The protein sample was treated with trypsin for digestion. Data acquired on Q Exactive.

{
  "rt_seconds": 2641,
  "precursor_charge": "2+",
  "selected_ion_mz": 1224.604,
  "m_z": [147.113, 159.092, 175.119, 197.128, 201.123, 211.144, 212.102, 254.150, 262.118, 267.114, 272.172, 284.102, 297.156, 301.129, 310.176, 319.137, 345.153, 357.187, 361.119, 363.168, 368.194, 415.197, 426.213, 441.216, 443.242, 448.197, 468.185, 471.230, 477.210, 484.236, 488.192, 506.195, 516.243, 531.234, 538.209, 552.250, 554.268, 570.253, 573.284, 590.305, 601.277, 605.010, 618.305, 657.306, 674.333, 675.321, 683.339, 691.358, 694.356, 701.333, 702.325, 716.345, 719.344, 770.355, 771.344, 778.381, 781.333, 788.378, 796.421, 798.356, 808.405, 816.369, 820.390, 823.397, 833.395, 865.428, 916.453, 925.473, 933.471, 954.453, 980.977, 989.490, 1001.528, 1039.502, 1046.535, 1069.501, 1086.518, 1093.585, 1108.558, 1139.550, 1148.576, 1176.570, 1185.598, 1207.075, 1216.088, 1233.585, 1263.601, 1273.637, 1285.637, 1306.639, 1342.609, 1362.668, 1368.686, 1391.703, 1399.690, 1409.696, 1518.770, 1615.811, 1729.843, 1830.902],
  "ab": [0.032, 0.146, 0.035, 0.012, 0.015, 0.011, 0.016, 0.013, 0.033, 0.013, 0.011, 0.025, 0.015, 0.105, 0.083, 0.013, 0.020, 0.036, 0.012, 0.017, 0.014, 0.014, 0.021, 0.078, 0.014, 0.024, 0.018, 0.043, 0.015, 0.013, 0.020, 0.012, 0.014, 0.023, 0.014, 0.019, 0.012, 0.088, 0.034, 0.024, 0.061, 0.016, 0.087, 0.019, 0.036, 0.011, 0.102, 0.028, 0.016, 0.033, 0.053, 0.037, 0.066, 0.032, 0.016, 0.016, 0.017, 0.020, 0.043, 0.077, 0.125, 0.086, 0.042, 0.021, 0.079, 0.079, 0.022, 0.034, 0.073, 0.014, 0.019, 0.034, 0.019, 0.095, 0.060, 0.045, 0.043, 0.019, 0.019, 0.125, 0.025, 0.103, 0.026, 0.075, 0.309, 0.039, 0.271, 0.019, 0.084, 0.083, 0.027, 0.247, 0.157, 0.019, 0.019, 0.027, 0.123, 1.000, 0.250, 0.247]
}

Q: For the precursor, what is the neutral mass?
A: In daltons, 2447.193, from (m/z − 1.00728) × 2.

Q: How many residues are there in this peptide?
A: It contains 21 residues.

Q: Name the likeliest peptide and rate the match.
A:
#1 GIWNFTNPGVVSHNEILEMYK | confident

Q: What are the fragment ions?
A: y(1) +K = 147.113 | y(2) +Y = 310.176 | y(3) +M = 441.216 | y(4) +E = 570.253 | y(5) +L = 683.339 | y(6) +I = 796.421 | y(7) +E = 925.473 | y(8) +N = 1039.502 | y(9) +H = 1176.570 | y(10) +S = 1263.601 | y(11) +V = 1362.668 | y(13) +GV = 1518.770 | y(14) +P = 1615.811 | y(14)^2 = 808.405 | y(15) +N = 1729.843 | y(15)^2 = 865.428 | y(16) +T = 1830.902 | y(17)^2 +F = 989.490 | y(19)^2 +WN = 1139.550 | b(3) +GIW = 357.187 | b(4) +N = 471.230 | b(5) +F = 618.305 | b(6) +T = 719.344 | b(7) +N = 833.395 | b(10) +PGV = 1086.518 | b(11) +V = 1185.598 | b(13) +SH = 1409.696 | y(4)-H2O = 552.250 | y(17)-NH3^2 = 980.977 | b(5)-NH3 = 601.277 | b(6)-H2O = 701.333 | b(6)-NH3 = 702.325 | b(7)-NH3 = 816.369 | b(10)-NH3 = 1069.501 | b(13)-H2O = 1391.703 | a(4) = 443.242 | a(5) = 590.305 | a(6) = 691.358 | prec-NH3^2 = 1216.088 | internal-NP = 212.102 | internal-PGV = 254.150 | internal-NF = 262.118 | internal-WN = 301.129 | internal-NFT-H2O = 345.153 | internal-NFT = 363.168 | internal-NPGV = 368.194 | internal-WNF = 448.197 | internal-SHNE = 468.185 | internal-NFTN = 477.210 | immonium W = 159.092

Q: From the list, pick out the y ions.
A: y1, y2, y3, y4, y5, y6, y7, y8, y9, y10, y11, y13, y14, y15, y16, y17 and y19.

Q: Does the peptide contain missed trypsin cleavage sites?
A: No missed cleavages.

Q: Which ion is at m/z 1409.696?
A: At m/z 1409.696: b(13), corresponding to the first 13 residues (GIWNFTNPGVVSH), charge 1+.

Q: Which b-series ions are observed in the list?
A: b3, b4, b5, b6, b7, b10, b11 and b13.